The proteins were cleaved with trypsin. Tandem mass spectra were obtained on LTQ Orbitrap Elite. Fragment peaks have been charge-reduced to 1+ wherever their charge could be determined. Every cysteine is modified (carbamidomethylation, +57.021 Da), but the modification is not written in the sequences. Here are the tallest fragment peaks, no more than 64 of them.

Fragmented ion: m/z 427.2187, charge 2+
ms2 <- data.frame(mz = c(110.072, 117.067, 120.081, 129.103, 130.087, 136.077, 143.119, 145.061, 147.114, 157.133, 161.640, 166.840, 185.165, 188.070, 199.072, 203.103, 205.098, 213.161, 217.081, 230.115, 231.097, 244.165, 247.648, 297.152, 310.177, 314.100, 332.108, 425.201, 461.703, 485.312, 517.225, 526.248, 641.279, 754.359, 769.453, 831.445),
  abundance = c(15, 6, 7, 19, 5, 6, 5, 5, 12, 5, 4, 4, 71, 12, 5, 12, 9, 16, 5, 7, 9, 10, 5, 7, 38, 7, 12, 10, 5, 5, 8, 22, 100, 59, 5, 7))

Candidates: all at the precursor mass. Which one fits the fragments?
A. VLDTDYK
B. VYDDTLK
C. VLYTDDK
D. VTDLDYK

A
Ion matches (b and y): 7 for A, 2 for B, 4 for C and 4 for D.

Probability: 0.99
Peak labels:
129.103	y1-18
130.087	y1-17
136.077	Imm-Y
147.114	y1
185.165	a2
199.072	int(DT-18)
213.161	b2
217.081	int(DT)
310.177	y2
314.100	int(DTD-18)
332.108	int(DTD)
425.201	y3
526.248	y4
641.279	y5
754.359	y6